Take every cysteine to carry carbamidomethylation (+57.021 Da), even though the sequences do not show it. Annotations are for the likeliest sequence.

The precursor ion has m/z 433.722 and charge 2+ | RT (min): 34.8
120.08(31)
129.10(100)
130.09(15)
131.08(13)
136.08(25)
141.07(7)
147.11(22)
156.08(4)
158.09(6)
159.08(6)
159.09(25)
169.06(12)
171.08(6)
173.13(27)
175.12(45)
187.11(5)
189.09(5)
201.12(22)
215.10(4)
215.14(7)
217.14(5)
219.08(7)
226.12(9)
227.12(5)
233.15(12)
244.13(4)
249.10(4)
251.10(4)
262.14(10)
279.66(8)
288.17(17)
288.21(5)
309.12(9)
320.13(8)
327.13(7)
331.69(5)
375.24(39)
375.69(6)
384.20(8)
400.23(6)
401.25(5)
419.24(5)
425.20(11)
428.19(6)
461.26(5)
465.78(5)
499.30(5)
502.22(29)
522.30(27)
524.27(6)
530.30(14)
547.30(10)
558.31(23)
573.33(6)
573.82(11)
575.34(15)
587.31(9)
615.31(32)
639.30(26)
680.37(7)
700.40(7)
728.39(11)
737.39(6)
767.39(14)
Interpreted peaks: 120.08 [immonium F] | 158.09 [y1-NH3+] | 159.08 [a2+] | 169.06 [b2-H2O+] | 175.12 [y1+] | 288.21 [y2+] | 327.13 [b4-H2O+] | 331.69 [y6-H2O++] | 375.24 [y3+] | 522.30 [y4+] | 680.37 [y6+] | 737.39 [y7+]
Proposed sequence: EGGTFSIR
Conf.: firm, 99%
PTMs: none
Elemental formula: C37H59N11O13
Theoretical neutral mass: 865.4294 Da
Share of listed intensity explained: 23%
Cleavages seen: 6 of 7
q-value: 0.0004
Organism: Fervidobacterium pennivorans
Precursor neutral mass: 865.429 Da

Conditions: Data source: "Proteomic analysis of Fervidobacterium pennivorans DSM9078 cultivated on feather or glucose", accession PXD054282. Organism: Fervidobacterium pennivorans DSM 9078. Experimental condition: strain: DSM 9078; genome: CP003260. Peptides were produced with trypsin as the protease. The instrument used was Orbitrap Exploris 480.